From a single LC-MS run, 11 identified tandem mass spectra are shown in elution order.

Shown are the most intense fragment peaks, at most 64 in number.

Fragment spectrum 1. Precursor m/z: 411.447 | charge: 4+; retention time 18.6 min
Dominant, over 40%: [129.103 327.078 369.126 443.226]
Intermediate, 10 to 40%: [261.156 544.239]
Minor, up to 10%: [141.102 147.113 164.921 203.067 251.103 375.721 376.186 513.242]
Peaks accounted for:
  147.113 y1 +K
  261.156 y2 +N
  376.186 y3 +D
  513.242 y4 +H
  544.239 y9++
  443.226 b4
  129.103 y1-H2O
Proposed sequence: KAQDLSDDEKHDNK - 90%
Calculated monoisotopic mass: 1641.7594 Da
Backbone bonds with an ion: 6 of 13
Protein match: RNA cytidine acetyltransferase (KRE33, P53914)
Species: Saccharomyces cerevisiae
Measured neutral mass: 1641.759 Da

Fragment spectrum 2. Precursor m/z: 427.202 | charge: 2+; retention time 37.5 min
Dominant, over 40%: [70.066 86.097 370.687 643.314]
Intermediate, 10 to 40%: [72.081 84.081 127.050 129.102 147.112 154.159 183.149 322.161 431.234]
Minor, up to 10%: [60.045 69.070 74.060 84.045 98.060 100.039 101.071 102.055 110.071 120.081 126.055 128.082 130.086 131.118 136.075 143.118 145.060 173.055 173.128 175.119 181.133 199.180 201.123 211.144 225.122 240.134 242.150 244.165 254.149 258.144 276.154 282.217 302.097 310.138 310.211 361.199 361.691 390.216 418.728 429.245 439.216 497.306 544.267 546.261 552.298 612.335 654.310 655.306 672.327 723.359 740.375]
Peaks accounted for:
  147.112 y1 +K
  276.154 y2 +E
  439.216 y3 +Y
  552.298 y4 +L
  173.055 b2 +GD
  302.097 b3 +E
  129.102 y1-H2O
  130.086 y1-NH3
  258.144 y2-H2O
  145.060 a2
  84.045 imm E-H2O
  84.081 imm K-NH3
  86.097 imm L/I
  102.055 imm E
  136.075 imm Y
Proposed sequence: GDELYEK - 99%
Calculated monoisotopic mass: 852.3865 Da
Backbone bonds with an ion: 5 of 6
Protein match: tRNA (guanosine(18)-2'-O)-methyltransferase (TRM3, Q07527)
Species: Saccharomyces cerevisiae
Measured neutral mass: 852.389 Da

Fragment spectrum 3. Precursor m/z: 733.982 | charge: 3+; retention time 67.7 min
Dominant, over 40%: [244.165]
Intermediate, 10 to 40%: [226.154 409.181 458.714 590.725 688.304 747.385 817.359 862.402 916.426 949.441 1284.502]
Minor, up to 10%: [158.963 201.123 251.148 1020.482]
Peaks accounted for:
  244.165 y2 +PK
  747.385 y7
  862.402 y8 +D
  949.441 y9 +S
  1020.482 y10 +A
  1284.502 y12 +C(mmts)D
  688.304 b6
  817.359 b7 +E
  409.181 b7++
  916.426 b8 +V
  458.714 b8++
  590.725 b10++ +C(mmts)D
  226.154 y2-H2O
  201.123 int. SI
Proposed sequence: VGQHEHEVC(mmts)DASDSTDSIPK - 90%
Calculated monoisotopic mass: 2198.9208 Da
Backbone bonds with an ion: 8 of 19
Protein match: Trafficking protein particle complex III-specific subunit 85 (TRS85, P46944)
Species: Saccharomyces cerevisiae
Measured neutral mass: 2198.924 Da

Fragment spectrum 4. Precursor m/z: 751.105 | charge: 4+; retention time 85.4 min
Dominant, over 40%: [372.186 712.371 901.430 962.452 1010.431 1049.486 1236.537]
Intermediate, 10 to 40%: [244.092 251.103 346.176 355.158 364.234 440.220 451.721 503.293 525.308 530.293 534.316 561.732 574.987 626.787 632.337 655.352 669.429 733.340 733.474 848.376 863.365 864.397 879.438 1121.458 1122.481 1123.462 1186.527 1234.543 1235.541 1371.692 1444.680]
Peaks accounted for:
  503.293 y4
  632.337 y5 +E
  962.452 y8 +SNE
  1049.486 y9 +S
  1186.527 y10 +H
  864.397 y15++
  372.186 b3 +KNE
  848.376 b7
  355.158 b3-NH3
Proposed sequence: KNEPSYELQNAHSGLFHSSNEELTNR - 90%
Calculated monoisotopic mass: 3000.3962 Da
Backbone bonds with an ion: 8 of 25
Protein match: Chitin synthase 1 (CHS1, P08004)
Species: Saccharomyces cerevisiae
Measured neutral mass: 3000.391 Da

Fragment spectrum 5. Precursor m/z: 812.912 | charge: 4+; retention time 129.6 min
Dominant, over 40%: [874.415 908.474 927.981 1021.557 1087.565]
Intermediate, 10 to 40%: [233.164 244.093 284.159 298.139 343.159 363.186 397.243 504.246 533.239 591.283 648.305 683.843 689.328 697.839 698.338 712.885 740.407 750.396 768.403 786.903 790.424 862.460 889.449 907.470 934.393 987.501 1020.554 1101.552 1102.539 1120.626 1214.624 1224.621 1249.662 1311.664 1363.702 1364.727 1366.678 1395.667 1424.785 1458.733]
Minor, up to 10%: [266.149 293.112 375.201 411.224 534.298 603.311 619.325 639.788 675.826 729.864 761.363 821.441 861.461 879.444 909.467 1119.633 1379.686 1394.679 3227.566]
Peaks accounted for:
  363.186 y3 +SEK
  790.424 y8
  861.461 y9 +A
  1087.565 y11 +PE
  1224.621 y12 +H
  1311.664 y13 +S
  1458.733 y14 +F
  729.864 y14++
  879.444 y17++ +SVI
  927.981 y18++ +P
  533.239 b4
  889.449 b7 +KLD
  591.283 b9++ +YE
  648.305 b10++ +N
  1394.679 b11 +V
  697.839 b11++
  639.788 b10-NH3++
  689.328 b11-NH3++
  1366.678 a11
  266.149 int. VPS-H2O
  284.159 int. VPS
  298.139 int. PEA
  343.159 int. ENV
  397.243 int. PSVI
  698.338 b11++ isotope
Proposed sequence: FRNDKLDYENVPSVIFSHPEAGSIGISEK - 90%
Calculated monoisotopic mass: 3247.6150 Da
Backbone bonds with an ion: 13 of 28
Protein match: Glutathione reductase (GLR1, P41921)
Species: Saccharomyces cerevisiae
Measured neutral mass: 3247.619 Da

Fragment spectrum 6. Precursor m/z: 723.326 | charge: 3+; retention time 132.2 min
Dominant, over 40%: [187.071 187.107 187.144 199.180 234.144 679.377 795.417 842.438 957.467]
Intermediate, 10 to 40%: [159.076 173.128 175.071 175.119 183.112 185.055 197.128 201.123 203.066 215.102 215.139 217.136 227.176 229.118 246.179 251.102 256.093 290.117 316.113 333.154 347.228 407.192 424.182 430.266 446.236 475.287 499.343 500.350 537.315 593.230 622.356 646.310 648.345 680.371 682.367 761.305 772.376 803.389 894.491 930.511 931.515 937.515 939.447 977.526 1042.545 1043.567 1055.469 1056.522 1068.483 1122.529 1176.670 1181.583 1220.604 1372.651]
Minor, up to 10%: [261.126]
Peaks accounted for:
  234.144 y2 +SK
  347.228 y3 +I
  475.287 y5 +GA
  622.356 y6 +F
  679.377 y7 +G
  842.438 y8 +Y
  957.467 y9 +D
  203.066 b2 +DS
  201.123 y4-NH3++
  185.055 b2-H2O
  256.093 b3-H2O
  175.071 a2
  316.113 int. GEE
  333.154 int. GFGA
  407.192 int. YSVG
Proposed sequence: DSASSYSVGEEVDYGFGAISK - 90%
Calculated monoisotopic mass: 2166.9593 Da
Backbone bonds with an ion: 8 of 20
Protein match: Lanosterol 14-alpha demethylase CYP51 (ERG11, P10614)
Species: Saccharomyces cerevisiae
Measured neutral mass: 2166.956 Da

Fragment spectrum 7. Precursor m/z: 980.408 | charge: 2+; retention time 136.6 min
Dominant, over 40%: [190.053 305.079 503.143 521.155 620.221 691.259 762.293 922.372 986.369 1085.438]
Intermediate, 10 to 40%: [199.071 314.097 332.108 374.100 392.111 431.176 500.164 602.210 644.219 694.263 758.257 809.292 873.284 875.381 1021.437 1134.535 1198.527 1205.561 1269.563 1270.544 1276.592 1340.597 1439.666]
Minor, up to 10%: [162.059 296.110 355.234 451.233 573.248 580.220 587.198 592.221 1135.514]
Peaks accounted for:
  296.110 y2 +C(mmts)K
  500.164 y4 +GM(ox)
  587.198 y5 +S
  644.219 y6 +G
  758.257 y7 +N
  873.284 y8 +D
  986.369 y9 +I
  1085.438 y10 +V
  1198.527 y11 +L
  1269.563 y12 +A
  1340.597 y13 +A
  1439.666 y14 +V
  190.053 b1 +(ac)-M(ox)
  305.079 b2 +D
  392.111 b3 +S
  521.155 b4 +E
  620.221 b5 +V
  691.259 b6 +A
  762.293 b7 +A
  875.381 b8 +L
  580.220 y6-CH4SO
  694.263 y7-CH4SO
  809.292 y8-CH4SO
  922.372 y9-CH4SO
  1021.437 y10-CH4SO
  1205.561 y12-CH4SO
  1276.592 y13-CH4SO
  374.100 b3-H2O
  503.143 b4-H2O
  602.210 b5-H2O
  162.059 a1
  314.097 int. DSE-H2O
  332.108 int. DSE
  355.234 int. VAAL
  431.176 int. DSEV
Proposed sequence: (ac)-M(ox)DSEVAALVIDNGSGM(ox)C(mmts)K - 99%
Calculated monoisotopic mass: 1958.8094 Da
Backbone bonds with an ion: 15 of 17
Protein match: Actin (ACT1, P60010)
Species: Saccharomyces cerevisiae
Measured neutral mass: 1958.801 Da

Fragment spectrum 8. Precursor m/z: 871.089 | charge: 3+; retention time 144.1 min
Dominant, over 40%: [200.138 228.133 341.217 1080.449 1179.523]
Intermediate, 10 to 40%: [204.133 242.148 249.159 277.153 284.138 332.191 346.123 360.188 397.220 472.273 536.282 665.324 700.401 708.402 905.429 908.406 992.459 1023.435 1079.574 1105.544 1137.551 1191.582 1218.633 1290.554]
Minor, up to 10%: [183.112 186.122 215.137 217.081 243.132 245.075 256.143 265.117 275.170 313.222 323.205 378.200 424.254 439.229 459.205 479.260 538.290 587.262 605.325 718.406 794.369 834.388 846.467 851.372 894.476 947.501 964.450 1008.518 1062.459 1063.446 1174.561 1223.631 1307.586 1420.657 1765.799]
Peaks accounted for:
  204.133 y2 +GK
  275.170 y3 +A
  332.191 y4 +G
  479.260 y5 +F
  536.282 y6 +G
  665.324 y7 +E
  794.369 y8 +E
  908.406 y9 +N
  1023.435 y10 +D
  1080.449 y11 +G
  1179.523 y12 +V
  1307.586 y13 +Q
  1420.657 y14 +L
  1765.799 y17 +TDE
  228.133 b2 +NL
  341.217 b3 +I
  605.325 b5 +YT
  718.406 b6 +L
  846.467 b7 +Q
  1191.582 b10 +TDE
  186.122 y2-H2O
  1290.554 y13-NH3
  323.205 b3-H2O
  700.401 b6-H2O
  1174.561 b10-NH3
  200.138 a2
  313.222 a3
  215.137 int. TL
  217.081 int. TD
  242.148 int. LQ
  243.132 int. EL
  245.075 int. DE
  249.159 int. IY-CO
  265.117 int. YT
  277.153 int. IY
  346.123 int. TDE
  360.188 int. IYT-H2O
  378.200 int. IYT
  459.205 int. TDEL
Proposed sequence: NLIYTLQTDELQVGDNEEGFGAGK - 99%
Calculated monoisotopic mass: 2610.2449 Da
Backbone bonds with an ion: 18 of 23
Protein match: Low-affinity phosphate transporter PHO90 (PHO90, P39535)
Species: Saccharomyces cerevisiae
Measured neutral mass: 2610.245 Da

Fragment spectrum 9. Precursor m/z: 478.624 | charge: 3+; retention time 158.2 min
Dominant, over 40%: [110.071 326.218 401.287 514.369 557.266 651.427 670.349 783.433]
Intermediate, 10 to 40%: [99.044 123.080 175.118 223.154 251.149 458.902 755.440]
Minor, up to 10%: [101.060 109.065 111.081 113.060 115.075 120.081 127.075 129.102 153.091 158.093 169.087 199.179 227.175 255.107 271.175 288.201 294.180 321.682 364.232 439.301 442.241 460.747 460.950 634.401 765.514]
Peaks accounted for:
  175.118 y1 +R
  288.201 y2 +L
  401.287 y3 +I
  514.369 y4 +I
  651.427 y5 +H
  326.218 y5++
  439.301 y7++ +IL
  442.241 b4
  557.266 b5 +D
  670.349 b6 +I
  783.433 b7 +L
  460.747 b8++ +H
  158.093 y1-NH3
  271.175 y2-NH3
  634.401 y5-NH3
  255.107 b2-NH3
  755.440 a7
  199.179 int. IL-CO
  223.154 int. LH-CO
  227.175 int. IL
  251.149 int. LH
  364.232 int. ILH
  110.071 imm H
Proposed sequence: DRLGDILHIILR - 99%
Calculated monoisotopic mass: 1432.8514 Da
Backbone bonds with an ion: 8 of 11
Measured neutral mass: 1432.850 Da

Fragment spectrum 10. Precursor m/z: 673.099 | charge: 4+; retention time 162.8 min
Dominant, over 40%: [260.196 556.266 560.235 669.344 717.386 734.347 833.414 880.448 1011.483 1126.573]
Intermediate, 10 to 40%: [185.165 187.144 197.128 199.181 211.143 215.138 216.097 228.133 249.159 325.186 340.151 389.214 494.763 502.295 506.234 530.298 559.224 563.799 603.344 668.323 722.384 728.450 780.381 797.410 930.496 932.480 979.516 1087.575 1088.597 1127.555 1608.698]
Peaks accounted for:
  260.196 y2 +LK
  556.266 y4 +C(mmts)F
  669.344 y5 +L
  797.410 y6 +Q
  1011.483 y8 +DV
  1126.573 b9
  563.799 b9++
  780.381 y6-NH3
  668.323 y11-H2O++
  717.386 b12-NH3++
  249.159 a2
  325.186 int. PLN
Proposed sequence: IYNHKDELLPLNIDDVQLC(mmts)FLK - 90%
Calculated monoisotopic mass: 2688.3655 Da
Backbone bonds with an ion: 6 of 21
Protein match: Ergosterol biosynthesis protein 29 (ERG29, P40207)
Species: Saccharomyces cerevisiae
Measured neutral mass: 2688.367 Da

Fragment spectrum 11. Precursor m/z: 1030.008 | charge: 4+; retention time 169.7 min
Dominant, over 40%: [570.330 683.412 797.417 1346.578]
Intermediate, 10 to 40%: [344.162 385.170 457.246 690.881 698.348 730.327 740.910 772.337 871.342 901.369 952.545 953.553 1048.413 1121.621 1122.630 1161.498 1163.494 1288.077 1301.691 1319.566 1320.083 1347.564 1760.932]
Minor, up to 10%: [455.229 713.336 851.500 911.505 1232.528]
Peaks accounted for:
  772.337 y6
  901.369 y7 +E
  1048.413 y8 +M(ox)
  1161.498 y9 +L
  1232.528 y10 +A
  1346.578 y11 +N
  730.327 y12++ +L
  1319.566 y24++
  457.246 b4
  570.330 b5 +L
  683.412 b6 +I
  851.500 b8 +PA
  952.545 b9 +T
  344.162 int. PM(ox)V
  385.170 int. PGTE
  953.553 b9 isotope
Proposed sequence: IPM(ox)VLIPATLSNNVPGTEYSLGSDTALNALM(ox)EYC(mmts)DVVK - 90%
Calculated monoisotopic mass: 4115.9815 Da
Backbone bonds with an ion: 13 of 37
Protein match: ATP-dependent 6-phosphofructokinase subunit beta (PFK2, P16862)
Species: Saccharomyces cerevisiae
Measured neutral mass: 4116.003 Da

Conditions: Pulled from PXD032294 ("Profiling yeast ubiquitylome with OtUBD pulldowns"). Source species: Saccharomyces cerevisiae. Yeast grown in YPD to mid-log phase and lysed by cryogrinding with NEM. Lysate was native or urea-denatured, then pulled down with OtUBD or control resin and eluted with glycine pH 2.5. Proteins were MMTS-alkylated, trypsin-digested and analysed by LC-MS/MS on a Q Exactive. The sample: material: whole cell lysate, affinity pulldown eluate; medium: YPD; time: mid-exponential phase. The proteins were cleaved with trypsin. Analysis was carried out on Q Exactive.